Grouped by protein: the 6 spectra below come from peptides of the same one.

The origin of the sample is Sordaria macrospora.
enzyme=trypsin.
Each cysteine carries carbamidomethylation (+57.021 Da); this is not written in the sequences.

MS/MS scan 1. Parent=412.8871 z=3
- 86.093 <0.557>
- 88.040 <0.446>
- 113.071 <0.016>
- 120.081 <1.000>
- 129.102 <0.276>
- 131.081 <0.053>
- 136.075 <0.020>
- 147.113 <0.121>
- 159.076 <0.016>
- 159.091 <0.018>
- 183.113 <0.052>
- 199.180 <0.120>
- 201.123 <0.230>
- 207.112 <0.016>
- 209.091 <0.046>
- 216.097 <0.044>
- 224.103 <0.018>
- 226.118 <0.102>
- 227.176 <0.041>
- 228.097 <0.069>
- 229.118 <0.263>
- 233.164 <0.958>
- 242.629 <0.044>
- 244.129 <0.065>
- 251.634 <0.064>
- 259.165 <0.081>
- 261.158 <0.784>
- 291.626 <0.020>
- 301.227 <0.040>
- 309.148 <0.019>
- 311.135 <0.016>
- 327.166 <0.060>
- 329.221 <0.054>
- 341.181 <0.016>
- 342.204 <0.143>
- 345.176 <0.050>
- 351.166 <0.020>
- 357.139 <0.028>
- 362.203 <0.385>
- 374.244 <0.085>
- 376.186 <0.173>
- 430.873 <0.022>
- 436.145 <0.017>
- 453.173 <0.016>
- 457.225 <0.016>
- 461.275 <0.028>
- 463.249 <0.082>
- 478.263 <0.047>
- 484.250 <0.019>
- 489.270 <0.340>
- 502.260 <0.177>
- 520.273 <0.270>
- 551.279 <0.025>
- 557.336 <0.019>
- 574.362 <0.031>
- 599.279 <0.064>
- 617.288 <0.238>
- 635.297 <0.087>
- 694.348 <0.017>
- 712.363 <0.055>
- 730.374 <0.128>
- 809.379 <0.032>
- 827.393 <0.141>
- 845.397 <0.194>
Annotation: 147.113 -> y1 +K, 131.081 -> y2 2+ +N, 362.203 -> y3 +T, 463.249 -> y4 +T, 520.273 -> y5 +G, 635.297 -> y6 +D, 261.158 -> b2 +FL, 374.244 -> b3 +I, 489.270 -> b4 +D, 129.102 -> y1-H2O, 244.129 -> y2-NH3, 345.176 -> y3-NH3, 502.260 -> y5-H2O, 251.634 -> y5-H2O 2+, 617.288 -> y6-H2O, 309.148 -> y6-H2O 2+, 730.374 -> y7-H2O, 845.397 -> y8-H2O, 233.164 -> a2, 461.275 -> a4, 159.076 -> internal GT, 199.180 -> internal LI-CO, 201.123 -> internal ID-CO, 216.097 -> internal TN, 227.176 -> internal LI, 229.118 -> internal ID, 342.204 -> internal LID, 457.225 -> internal IDLD, 88.040 -> Imm-D, 120.081 -> Imm-F
Rank 1: FLIDLDGTTNK (prob. 99%)

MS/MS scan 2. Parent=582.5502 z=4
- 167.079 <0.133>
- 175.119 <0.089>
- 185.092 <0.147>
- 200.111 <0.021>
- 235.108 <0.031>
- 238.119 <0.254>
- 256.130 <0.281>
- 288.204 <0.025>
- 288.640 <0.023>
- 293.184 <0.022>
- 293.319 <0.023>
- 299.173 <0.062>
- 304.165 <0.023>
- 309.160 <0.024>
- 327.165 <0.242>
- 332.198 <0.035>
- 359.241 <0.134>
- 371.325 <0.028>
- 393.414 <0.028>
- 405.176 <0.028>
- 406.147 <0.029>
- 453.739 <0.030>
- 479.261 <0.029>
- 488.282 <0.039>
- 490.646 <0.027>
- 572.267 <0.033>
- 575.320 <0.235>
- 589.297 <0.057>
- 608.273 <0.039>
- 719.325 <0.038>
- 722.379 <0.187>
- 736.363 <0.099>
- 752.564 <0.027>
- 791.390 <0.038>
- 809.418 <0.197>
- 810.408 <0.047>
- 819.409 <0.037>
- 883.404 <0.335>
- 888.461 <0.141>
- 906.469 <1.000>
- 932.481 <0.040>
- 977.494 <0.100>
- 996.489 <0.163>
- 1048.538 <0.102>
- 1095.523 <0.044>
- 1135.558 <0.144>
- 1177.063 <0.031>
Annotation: 175.119 -> y1 +R, 288.204 -> y2 +L, 359.241 -> y3 +A, 488.282 -> y4 +E, 575.320 -> y5 +S, 722.379 -> y6 +F, 809.418 -> y7 +S, 906.469 -> y8 +P, 453.739 -> y8 2+, 977.494 -> y9 +A, 1048.538 -> y10 +A, 1135.558 -> y11 +S, 332.198 -> b3 +LAF, 589.297 -> b5 +QE, 736.363 -> b6 +F, 883.404 -> b7 +M(+15.99), 996.489 -> b8 +I, 791.390 -> y7-H2O, 888.461 -> y8-H2O, 572.267 -> b5-NH3, 819.409 -> b7-CH4SO, 185.092 -> internal PS, 235.108 -> internal SF, 238.119 -> internal PSA-H2O, 256.130 -> internal PSA, 327.165 -> internal PSAA, 405.176 -> internal FQE
Rank 1: LAFQEFM(+15.99)IVPSAAPSFSEALR (prob. 99%)

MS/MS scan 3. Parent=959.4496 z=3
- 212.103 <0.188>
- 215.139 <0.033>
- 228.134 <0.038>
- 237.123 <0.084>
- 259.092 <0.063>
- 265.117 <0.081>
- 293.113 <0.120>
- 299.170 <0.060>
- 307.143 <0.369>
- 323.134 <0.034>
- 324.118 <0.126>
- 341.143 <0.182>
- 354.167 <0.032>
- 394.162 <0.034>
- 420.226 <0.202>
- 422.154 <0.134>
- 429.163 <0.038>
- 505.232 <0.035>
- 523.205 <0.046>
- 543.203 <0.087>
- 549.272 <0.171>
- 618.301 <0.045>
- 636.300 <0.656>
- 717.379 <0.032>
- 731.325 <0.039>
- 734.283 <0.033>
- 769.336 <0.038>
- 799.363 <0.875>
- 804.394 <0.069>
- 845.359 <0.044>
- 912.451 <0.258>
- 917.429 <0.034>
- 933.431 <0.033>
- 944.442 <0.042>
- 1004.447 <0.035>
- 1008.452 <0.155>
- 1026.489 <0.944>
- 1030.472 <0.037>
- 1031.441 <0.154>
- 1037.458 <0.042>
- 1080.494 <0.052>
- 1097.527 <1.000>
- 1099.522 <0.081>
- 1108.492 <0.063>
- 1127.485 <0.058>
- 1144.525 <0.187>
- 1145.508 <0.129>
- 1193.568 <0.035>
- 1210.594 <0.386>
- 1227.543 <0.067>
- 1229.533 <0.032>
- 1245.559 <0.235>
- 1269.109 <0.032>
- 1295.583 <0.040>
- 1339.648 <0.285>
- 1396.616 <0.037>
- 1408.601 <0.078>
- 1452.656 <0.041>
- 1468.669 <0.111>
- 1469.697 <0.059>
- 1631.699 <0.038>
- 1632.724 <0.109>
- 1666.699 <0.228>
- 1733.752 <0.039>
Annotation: 307.143 -> y2 +CK, 420.226 -> y3 +L, 549.272 -> y4 +E, 636.300 -> y5 +S, 799.363 -> y6 +Y, 912.451 -> y7 +L, 1026.489 -> y8 +N, 1097.527 -> y9 +A, 1339.648 -> y11 +EL, 212.103 -> b2 +NP, 341.143 -> b3 +E, 543.203 -> b5 +SD, 845.359 -> b8 +SSK, 1031.441 -> b9 +W, 1144.525 -> b10 +L, 1245.559 -> b11 +T, 769.336 -> b13 2+ +YE, 1666.699 -> b14 +E, 505.232 -> y8-NH3 2+, 1080.494 -> y9-NH3, 323.134 -> b3-H2O, 324.118 -> b3-NH3, 1127.485 -> b10-NH3, 1030.472 -> b18-H2O 2+, 215.139 -> internal LT, 228.134 -> internal NL, 237.123 -> internal TY-CO, 259.092 -> internal EE, 265.117 -> internal TY, 293.113 -> internal YE, 299.170 -> internal LAN, 394.162 -> internal TYE, 422.154 -> internal YEE, 429.163 -> internal PESD, 523.205 -> internal TYEE
Rank 1: NPESDSSKWLTYEELANLYSELCK (prob. 99%)

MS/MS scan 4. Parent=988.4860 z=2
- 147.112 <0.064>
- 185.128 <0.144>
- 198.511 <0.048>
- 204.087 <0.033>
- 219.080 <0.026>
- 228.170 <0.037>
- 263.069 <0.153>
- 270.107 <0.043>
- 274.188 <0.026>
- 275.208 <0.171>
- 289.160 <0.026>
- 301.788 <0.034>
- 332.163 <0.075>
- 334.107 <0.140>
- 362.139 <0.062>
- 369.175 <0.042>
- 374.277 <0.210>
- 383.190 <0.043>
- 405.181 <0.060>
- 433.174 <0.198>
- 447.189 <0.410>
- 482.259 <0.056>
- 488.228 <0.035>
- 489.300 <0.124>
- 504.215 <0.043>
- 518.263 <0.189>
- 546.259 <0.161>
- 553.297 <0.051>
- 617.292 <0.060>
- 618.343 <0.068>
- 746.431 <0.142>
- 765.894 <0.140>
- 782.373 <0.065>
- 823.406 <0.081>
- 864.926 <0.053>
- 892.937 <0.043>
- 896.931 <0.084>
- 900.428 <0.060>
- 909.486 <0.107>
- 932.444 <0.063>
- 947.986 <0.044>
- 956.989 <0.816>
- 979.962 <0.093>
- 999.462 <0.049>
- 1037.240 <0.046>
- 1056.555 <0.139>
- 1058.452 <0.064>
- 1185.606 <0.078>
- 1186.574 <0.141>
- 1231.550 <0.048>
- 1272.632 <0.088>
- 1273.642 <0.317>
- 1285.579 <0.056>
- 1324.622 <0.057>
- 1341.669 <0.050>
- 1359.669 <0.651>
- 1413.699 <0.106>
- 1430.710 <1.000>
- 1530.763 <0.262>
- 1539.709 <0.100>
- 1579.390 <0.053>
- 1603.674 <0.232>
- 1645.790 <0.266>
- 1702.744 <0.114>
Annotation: 147.112 -> y1 +K, 275.208 -> y2 +K, 374.277 -> y3 +V, 489.300 -> y4 +D, 618.343 -> y5 +E, 746.431 -> y6 +K, 909.486 -> y7 +Y, 1056.555 -> y8 +F, 1185.606 -> y9 +E, 1272.632 -> y10 +S, 1359.669 -> y11 +S, 1430.710 -> y12 +A, 185.128 -> b2 +IA, 332.163 -> b3 +M(+15.99), 447.189 -> b4 +D, 546.259 -> b5 +V, 617.292 -> b6 +A, 1341.669 -> y11-H2O, 1413.699 -> y12-NH3, 383.190 -> b4-CH4SO, 482.259 -> b5-CH4SO, 553.297 -> b6-CH4SO, 518.263 -> a5, 979.962 -> parent-NH3 2+, 219.080 -> internal AM(+15.99), 228.170 -> internal VK, 263.069 -> internal M(+15.99)D, 334.107 -> internal AM(+15.99)D, 362.139 -> internal M(+15.99)DV, 433.174 -> internal AM(+15.99)DV
Rank 1: IAM(+15.99)DVASSEFYKEDVKK (prob. 99%)

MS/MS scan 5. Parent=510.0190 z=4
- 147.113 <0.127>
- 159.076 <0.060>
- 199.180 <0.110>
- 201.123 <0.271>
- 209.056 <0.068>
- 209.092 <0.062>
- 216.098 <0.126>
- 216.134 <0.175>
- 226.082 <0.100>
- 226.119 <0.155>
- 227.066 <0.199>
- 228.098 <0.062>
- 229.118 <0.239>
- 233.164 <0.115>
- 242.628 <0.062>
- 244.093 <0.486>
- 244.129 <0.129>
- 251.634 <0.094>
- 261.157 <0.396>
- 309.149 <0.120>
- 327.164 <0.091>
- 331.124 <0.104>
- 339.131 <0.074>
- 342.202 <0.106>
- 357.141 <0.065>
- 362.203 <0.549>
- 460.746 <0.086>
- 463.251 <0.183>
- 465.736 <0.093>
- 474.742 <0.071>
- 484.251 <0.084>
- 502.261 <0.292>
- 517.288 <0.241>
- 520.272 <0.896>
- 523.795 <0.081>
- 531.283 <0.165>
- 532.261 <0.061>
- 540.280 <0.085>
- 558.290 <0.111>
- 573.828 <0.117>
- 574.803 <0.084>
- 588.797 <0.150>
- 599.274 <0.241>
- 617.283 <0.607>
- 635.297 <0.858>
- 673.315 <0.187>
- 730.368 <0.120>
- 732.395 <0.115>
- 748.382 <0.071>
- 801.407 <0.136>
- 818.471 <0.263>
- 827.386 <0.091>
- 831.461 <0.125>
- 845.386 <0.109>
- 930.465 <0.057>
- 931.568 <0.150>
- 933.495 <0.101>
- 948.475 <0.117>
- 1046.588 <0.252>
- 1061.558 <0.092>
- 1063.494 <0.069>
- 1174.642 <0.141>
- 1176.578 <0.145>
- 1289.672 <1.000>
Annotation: 147.113 -> y1 +K, 261.157 -> y2 +N, 362.203 -> y3 +T, 463.251 -> y4 +T, 520.272 -> y5 +G, 635.297 -> y6 +D, 748.382 -> y7 +L, 244.093 -> b2 +DQ, 331.124 -> b3 +S, 558.290 -> b5 +KV, 673.315 -> b6 +D, 801.407 -> b7 +K, 948.475 -> b8 +F, 474.742 -> b8 2+, 1061.558 -> b9 +L, 531.283 -> b9 2+, 1174.642 -> b10 +I, 1289.672 -> b11 +D, 244.129 -> y2-NH3, 502.261 -> y5-H2O, 251.634 -> y5-H2O 2+, 617.283 -> y6-H2O, 309.149 -> y6-H2O 2+, 730.368 -> y7-H2O, 226.082 -> b2-H2O, 227.066 -> b2-NH3, 540.280 -> b5-H2O, 930.465 -> b8-H2O, 465.736 -> b8-H2O 2+, 216.098 -> a2, 159.076 -> internal GT, 201.123 -> internal ID-CO, 216.134 -> internal SK, 229.118 -> internal ID, 342.202 -> internal LID
Rank 1: DQSKVDKFLIDLDGTTNK (prob. 99%)

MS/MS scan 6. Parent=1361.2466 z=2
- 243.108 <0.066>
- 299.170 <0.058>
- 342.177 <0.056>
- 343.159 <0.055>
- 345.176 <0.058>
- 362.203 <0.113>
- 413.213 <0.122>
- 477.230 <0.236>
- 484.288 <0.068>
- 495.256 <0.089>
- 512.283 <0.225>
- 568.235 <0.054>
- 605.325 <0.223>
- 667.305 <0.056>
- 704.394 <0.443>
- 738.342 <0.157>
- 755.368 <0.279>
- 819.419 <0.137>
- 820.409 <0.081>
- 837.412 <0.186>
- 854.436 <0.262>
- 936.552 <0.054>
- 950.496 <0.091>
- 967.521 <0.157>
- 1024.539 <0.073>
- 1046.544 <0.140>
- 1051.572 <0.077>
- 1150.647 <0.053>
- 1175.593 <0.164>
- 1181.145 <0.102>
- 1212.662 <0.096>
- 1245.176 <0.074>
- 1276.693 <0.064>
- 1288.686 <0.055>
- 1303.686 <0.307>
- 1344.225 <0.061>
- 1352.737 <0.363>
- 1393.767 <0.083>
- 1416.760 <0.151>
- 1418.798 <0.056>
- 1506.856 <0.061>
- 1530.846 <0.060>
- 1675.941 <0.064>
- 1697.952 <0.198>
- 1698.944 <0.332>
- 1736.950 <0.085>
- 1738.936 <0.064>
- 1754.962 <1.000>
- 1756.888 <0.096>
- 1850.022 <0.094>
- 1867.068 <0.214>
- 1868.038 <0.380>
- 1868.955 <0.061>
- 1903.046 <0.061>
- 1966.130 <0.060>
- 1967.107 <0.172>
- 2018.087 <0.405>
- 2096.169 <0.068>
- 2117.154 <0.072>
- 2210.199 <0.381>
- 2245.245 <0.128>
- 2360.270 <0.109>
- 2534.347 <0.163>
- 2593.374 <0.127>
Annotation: 362.203 -> y3 +QSK, 477.230 -> y4 +D, 605.325 -> y5 +K, 704.394 -> y6 +V, 819.419 -> y7 +D, 1046.544 -> y9 +NI, 1175.593 -> y10 +E, 1303.686 -> y11 +K, 1416.760 -> y12 +I, 1697.952 -> y15 +PAL, 1754.962 -> y16 +G, 1868.038 -> y17 +I, 1967.107 -> y18 +V, 2096.169 -> y19 +E, 2210.199 -> y20 +N, 299.170 -> b3 +AVQ, 413.213 -> b4 +N, 512.283 -> b5 +V, 755.368 -> b7 +NE, 854.436 -> b8 +V, 967.521 -> b9 +I, 1024.539 -> b10 +G, 1418.798 -> b14, 1675.941 -> b16 +KE, 1903.046 -> b18 +NI, 2018.087 -> b19 +D, 2117.154 -> b20 +V, 2245.245 -> b21 +K, 2360.270 -> b22 +D, 345.176 -> y3-NH3, 1736.950 -> y16-H2O, 1850.022 -> y17-H2O, 2534.347 -> y23-NH3, 495.256 -> b5-NH3, 738.342 -> b7-NH3, 837.412 -> b8-NH3, 950.496 -> b9-NH3, 1288.686 -> b13-NH3, 484.288 -> a5, 1352.737 -> parent-NH3 2+, 243.108 -> internal QN, 342.177 -> internal VQN, 343.159 -> internal VNE, 1698.944 -> y15 M+1
Rank 1: AVQNVNEVIGPALIKENIDVKDQSK (prob. 99%)

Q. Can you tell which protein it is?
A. Enolase (SMACR_00379, A0A8S8ZQ61).

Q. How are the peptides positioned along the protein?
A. AVQNVNEVIGPALIKENIDVKDQSK (65-89), DQSKVDKFLIDLDGTTNK (86-103), FLIDLDGTTNK (93-103), LAFQEFMIVPSAAPSFSEALR (164-184), IAMDVASSEFYKEDVKK (243-259), NPESDSSKWLTYEELANLYSELCK (266-289).

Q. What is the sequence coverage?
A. The protein has 438 residues and they cover 101 of them (23%).